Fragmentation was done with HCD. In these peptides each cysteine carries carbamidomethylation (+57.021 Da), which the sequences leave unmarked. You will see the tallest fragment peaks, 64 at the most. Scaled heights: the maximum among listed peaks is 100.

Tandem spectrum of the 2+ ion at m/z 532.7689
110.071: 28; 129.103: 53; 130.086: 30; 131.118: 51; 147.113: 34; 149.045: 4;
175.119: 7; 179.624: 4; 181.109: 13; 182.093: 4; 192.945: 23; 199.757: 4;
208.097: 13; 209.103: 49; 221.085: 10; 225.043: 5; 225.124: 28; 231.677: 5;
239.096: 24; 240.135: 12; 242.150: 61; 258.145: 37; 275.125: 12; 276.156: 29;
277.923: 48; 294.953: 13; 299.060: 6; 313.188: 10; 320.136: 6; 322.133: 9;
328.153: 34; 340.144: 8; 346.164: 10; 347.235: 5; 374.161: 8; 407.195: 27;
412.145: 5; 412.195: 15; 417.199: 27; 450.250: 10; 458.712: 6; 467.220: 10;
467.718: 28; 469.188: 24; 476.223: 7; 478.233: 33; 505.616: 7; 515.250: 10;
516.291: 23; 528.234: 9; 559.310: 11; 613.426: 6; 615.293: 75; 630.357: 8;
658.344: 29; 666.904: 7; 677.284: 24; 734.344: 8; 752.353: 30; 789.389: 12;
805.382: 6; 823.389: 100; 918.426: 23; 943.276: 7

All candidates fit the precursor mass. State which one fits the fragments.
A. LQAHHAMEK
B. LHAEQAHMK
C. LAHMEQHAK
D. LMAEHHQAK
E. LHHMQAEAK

LQAHHAMEK, listed as A. b and y ions matched to peaks: 15 for A, 3 for B, 3 for C, 3 for D and 3 for E.

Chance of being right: 99%
Annotated peaks:
ion	m/z
y1	147.113
y2	276.156
y3	407.195
y4	478.233
y5	615.293
y6	752.353
y7	823.389
y7^2+	412.195
y8^2+	476.223
b2	242.150
b3	313.188
b4	450.250
b6	658.344
b7	789.389
b8	918.426
y1-H2O	129.103
y1-NH3	130.086
y2-H2O	258.145
y6-H2O	734.344
y7-H2O	805.382
y8-H2O^2+	467.220
y8-NH3^2+	467.718
b2-NH3	225.124
internal-AH-CO	181.109
internal-AH	209.103
internal-HH	275.125
internal-HAM	340.144
internal-AHH	346.164
internal-AHHA	417.199
internal-HAME	469.188
immonium H	110.071